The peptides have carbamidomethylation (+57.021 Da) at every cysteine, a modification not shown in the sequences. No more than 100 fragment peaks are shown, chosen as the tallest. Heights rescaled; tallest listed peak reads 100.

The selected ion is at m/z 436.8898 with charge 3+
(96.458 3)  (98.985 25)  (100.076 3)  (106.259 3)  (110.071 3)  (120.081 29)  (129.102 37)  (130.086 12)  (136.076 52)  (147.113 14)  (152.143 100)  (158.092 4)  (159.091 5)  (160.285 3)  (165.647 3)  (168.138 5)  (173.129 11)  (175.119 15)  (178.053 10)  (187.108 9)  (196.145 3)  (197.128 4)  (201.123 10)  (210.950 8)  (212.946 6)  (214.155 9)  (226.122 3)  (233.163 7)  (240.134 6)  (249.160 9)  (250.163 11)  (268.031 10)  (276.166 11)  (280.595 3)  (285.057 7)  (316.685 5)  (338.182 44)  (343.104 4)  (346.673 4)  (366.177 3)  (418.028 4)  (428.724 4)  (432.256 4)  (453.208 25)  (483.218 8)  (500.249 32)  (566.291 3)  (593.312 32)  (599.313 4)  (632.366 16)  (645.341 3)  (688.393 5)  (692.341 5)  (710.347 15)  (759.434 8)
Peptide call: KANGEVGSLDYR 0.99
Modified residues: none
Theoretical neutral mass: 1307.6470 Da
Precursor mass error: +0.5 ppm
Intensity explained: 32%
Bond coverage: 6 of 11
Taxon: Flavobacterium johnsoniae
Order not fixed by the main ion series: K1-E5, G7-S8
Assignments: 136.076 (imm(Y)); 158.092 (y1-NH3); 175.119 (y1); 338.182 (y2); 346.673 (y6-H2O^2); 428.724 (b9^2); 453.208 (y3); 483.218 (b5-NH3); 500.249 (b5); 566.291 (y4); 599.313 (b6); 692.341 (y6-H2O); 710.347 (y6)

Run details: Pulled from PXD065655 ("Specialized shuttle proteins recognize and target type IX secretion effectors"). The sample was prepared from Flavobacterium johnsoniae. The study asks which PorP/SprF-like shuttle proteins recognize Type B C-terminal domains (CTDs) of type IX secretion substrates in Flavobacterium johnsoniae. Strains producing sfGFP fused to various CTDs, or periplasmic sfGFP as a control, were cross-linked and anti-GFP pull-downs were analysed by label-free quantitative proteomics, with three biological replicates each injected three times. The sample: strain: CJ1827 (streptomycin-resistant derivative of ATCC 17061); material: cell lysate; medium: Casitone Yeast Extract (CYE); extract: anti-GFP co-immunoprecipitation after DSSO cross-linking. The sample was digested using trypsin. Acquisition instrument: Q Exactive Plus. Multiply charged fragments may be listed at their singly charged m/z, since the data were charge-deconvoluted.